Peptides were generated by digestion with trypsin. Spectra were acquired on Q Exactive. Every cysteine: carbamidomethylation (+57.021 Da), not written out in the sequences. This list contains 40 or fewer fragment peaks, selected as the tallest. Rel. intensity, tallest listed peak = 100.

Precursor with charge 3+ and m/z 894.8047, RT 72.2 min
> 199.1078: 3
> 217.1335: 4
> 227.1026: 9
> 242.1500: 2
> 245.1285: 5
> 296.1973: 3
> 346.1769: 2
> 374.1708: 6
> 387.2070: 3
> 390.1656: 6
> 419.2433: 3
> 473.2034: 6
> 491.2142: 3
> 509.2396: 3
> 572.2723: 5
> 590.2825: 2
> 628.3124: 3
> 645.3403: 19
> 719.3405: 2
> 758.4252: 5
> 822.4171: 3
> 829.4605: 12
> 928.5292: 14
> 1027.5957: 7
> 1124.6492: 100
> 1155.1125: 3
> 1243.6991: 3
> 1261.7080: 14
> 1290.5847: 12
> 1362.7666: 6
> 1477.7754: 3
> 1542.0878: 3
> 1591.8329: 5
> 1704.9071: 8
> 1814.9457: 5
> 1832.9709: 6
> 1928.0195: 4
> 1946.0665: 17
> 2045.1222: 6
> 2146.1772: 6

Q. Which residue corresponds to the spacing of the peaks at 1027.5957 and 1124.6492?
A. The spacing comes out at 97.0535. That corresponds to proline (P), residue mass 97.0528.

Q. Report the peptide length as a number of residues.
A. Length: 23 residues.

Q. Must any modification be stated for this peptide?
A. No, none to report.

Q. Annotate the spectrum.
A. y3 +LMR = 419.2433; y5 +PE = 645.3403; y6 +I = 758.4252; y7 +A = 829.4605; y8 +V = 928.5292; y9 +V = 1027.5957; y10 +P = 1124.6492; y11 +H = 1261.7080; y12 +T = 1362.7666; y13 +D = 1477.7754; y14 +N = 1591.8329; y15 +L = 1704.9071; y16 +Q = 1832.9709; y17 +I = 1946.0665; y18 +V = 2045.1222; y19 +T = 2146.1772; y20++ +Y = 1155.1125; b2 +FP = 245.1285; b3 +E = 374.1708; y5-NH3 = 628.3124; y11-H2O = 1243.6991; y16-H2O = 1814.9457; b6-H2O = 719.3405; a2 = 217.1335; a3 = 346.1769; internal PE-CO = 199.1078; internal PE = 227.1026; internal IQ = 242.1500; internal PVV = 296.1973; internal PEY = 390.1656; internal PEYT = 491.2142; internal PEYTV = 590.2825

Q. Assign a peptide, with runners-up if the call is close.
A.
#1 FPEYTVIQLNDTHPVVAIPELMR 99%

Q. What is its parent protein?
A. Alpha-1,4 glucan phosphorylase (glgP, A0A0B7H314, Treponema phagedenis), residues 309 to 331.

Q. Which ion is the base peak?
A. At m/z 1124.6492: y10, corresponding to the last 10 residues (PVVAIPELMR), charge 1+.